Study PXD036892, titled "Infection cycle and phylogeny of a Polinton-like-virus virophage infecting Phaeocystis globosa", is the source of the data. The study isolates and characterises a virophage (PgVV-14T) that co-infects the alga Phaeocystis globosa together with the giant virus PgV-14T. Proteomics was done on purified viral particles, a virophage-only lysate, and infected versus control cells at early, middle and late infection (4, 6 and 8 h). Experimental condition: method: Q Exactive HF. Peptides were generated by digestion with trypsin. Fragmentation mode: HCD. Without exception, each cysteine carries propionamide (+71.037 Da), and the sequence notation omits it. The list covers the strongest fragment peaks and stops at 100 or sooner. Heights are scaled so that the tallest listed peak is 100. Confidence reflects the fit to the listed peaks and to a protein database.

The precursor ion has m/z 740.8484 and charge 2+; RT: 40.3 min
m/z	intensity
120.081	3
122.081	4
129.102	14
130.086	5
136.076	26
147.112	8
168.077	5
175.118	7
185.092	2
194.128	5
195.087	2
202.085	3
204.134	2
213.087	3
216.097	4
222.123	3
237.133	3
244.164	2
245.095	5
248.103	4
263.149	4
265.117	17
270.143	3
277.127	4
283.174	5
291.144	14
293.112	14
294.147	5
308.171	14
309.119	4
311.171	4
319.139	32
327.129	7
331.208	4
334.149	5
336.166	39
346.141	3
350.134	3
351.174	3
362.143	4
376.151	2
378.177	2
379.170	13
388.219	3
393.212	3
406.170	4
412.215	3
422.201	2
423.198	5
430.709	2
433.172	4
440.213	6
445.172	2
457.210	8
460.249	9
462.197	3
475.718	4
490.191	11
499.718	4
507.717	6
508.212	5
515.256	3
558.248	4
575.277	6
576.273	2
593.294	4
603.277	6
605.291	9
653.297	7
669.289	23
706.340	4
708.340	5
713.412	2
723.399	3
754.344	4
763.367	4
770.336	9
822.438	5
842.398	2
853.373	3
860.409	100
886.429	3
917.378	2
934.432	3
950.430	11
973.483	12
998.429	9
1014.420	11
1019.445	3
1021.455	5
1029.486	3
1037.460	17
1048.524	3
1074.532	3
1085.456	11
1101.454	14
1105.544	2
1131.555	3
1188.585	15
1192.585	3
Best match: YEGGTIPSTDEGVR (prob. 0.99)
Mods: none
Monoisotopic mass: 1479.6842 Da
Precursor error: -1.3 ppm
Intensity explained: 35%
Cleavages seen: 9 of 13
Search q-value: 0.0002
Observed mass: 1479.682 Da
Assigned peaks:
136.076 immonium Y
175.118 y1+
216.097 internal-GGT
265.117 a2+
293.112 b2+
331.208 y3+
350.134 b3+
422.201 y8-NH3++
430.709 y8++
460.249 y4+
490.191 b5-H2O+
558.248 y5-NH3+
575.277 y5+
603.277 b6-H2O+
842.398 y8-H2O+
860.409 y8+
973.483 y9+
1021.455 b10+
1074.532 y10+
1131.555 y11+
1188.585 y12+